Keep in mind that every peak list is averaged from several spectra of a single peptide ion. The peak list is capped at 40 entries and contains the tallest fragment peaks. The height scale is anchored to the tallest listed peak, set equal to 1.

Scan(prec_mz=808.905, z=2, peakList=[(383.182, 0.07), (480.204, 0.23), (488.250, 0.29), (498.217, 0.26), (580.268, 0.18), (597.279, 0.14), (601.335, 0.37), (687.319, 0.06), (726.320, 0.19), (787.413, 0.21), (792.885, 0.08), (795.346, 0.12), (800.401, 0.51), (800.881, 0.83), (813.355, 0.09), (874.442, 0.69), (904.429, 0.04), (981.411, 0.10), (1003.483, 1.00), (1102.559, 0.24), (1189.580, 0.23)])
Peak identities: 488.250 is y4 | 601.335 is y5 +L | 787.413 is y6 +W | 874.442 is y7 +S | 1003.483 is y8 +E | 1102.559 is y9 +V | 1189.580 is y10 +S | 498.217 is b5-NH3 | 597.279 is b6-NH3 | 726.320 is b7-NH3 | 813.355 is b8-NH3
Suggested sequence: QVAESVESWLNQAR 99%
Formula: C69H109N21O24 | Monoisotopic mass: 1615.7954 Da | Intensity explained: 63%

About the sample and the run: The material is from Zea mays. Fragmentation was carried out by CID.